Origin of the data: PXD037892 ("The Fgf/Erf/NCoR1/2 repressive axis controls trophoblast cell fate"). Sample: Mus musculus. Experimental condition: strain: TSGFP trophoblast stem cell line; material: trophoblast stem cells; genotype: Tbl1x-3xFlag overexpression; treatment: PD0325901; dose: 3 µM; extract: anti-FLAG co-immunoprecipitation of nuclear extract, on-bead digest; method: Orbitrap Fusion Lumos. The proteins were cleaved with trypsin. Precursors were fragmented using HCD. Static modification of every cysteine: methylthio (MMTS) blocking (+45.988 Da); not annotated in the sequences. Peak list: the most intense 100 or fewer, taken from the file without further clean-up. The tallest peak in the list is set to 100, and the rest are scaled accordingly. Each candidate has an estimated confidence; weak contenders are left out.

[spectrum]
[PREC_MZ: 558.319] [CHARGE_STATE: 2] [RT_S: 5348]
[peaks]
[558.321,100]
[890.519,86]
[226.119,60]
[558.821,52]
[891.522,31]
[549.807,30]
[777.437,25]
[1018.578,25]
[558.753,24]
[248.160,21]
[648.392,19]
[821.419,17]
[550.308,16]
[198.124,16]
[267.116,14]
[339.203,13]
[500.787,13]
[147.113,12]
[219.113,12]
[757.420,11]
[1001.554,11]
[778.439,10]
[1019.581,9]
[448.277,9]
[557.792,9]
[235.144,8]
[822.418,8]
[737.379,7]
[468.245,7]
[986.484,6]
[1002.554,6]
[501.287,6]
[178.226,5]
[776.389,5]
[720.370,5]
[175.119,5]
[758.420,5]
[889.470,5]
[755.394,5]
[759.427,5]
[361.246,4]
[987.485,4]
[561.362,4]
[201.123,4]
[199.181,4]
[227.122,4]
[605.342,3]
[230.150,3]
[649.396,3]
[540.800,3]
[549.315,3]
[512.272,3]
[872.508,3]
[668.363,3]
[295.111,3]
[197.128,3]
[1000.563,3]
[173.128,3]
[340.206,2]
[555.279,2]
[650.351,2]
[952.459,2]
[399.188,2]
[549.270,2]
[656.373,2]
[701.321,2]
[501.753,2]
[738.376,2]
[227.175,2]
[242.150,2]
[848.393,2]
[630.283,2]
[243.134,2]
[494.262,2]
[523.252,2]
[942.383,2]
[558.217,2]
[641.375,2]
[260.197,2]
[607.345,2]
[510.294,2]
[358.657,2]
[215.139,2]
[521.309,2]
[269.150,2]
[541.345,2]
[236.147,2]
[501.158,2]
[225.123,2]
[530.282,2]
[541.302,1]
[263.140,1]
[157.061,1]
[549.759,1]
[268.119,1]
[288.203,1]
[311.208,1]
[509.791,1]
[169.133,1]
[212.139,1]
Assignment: PQLESLSITK
Estimated probability: 99%
Formula: C49H86N12O17
Share of listed intensity explained: 75%
Neutral mass: 1114.623 Da
Order not shown by the fragments: none
Assignments: y1 = 147.113, int SL-CO = 173.128, int IT-H2O = 197.128, a2 = 198.124, int SL = 201.123, int IT = 215.139, int LE-H2O = 225.123, b2 = 226.119, b2 13C = 227.122, y2-H2O = 230.150, int QL = 242.150, int LE = 243.134, y2 = 248.160, a3 = 311.208, b3 = 339.203, b3 13C = 340.206, y3 = 361.246, y4 = 448.277, b4 = 468.245, y9-H2O++ = 500.787, y9-H2O++ 13C = 501.287, y9++ = 509.791, precursor-H2O++ = 549.315, precursor-NH3++ = 549.807, precursor-NH3++ 13C = 550.308, b5 = 555.279, precursor++ = 558.321, precursor++ 13C = 558.821, y5 = 561.362, y6 = 648.392, y6 13C = 649.396, b6-H2O = 650.351, b6 = 668.363, b7-H2O = 737.379, b7-H2O 13C = 738.376, b7 = 755.394, y7 = 777.437, y7 13C = 778.439, y8-H2O = 872.508, y8 = 890.519, y8 13C = 891.522, y9-H2O = 1000.563, y9-NH3 = 1001.554, y9-NH3 13C = 1002.554, y9 = 1018.578, y9 13C = 1019.581